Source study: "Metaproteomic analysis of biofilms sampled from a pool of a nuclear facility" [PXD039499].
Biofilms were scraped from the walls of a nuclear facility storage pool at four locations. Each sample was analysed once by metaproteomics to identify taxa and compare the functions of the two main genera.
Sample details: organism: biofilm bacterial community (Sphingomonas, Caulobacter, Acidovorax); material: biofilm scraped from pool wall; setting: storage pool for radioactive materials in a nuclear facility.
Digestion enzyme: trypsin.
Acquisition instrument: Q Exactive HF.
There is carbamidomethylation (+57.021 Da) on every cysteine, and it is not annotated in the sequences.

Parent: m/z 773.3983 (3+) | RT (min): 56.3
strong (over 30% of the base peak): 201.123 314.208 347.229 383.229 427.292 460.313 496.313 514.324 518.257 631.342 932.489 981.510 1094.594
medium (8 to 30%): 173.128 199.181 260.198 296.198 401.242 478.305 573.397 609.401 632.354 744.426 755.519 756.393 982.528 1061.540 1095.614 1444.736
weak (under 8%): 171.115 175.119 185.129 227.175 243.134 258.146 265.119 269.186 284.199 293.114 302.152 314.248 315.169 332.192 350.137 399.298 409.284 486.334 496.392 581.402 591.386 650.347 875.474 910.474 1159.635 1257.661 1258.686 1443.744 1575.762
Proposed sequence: GILFVGHGEALYEGMIIGENAK
Confidence: secure
Elemental formula: C105H164N26O31S
Monoisotopic mass: 2317.1777 Da
Mass error: -2.0 ppm
Observed mass: 2317.173 Da
Peak labels:
- 332.19: y3
- 518.26: y5
- 631.34: y6
- 744.43: y7
- 875.47: y8
- 932.49: y9
- 1061.54: y10
- 171.12: b2
- 284.20: b3
- 910.47: b9
- 981.51: b10
- 1094.59: b11
- 1257.66: b12
- 1443.74: b14
- 201.12: y2-17
- 315.17: y3-17
- 302.15: internal GMI
- 350.14: internal YEG
- 1444.74: b14 isotope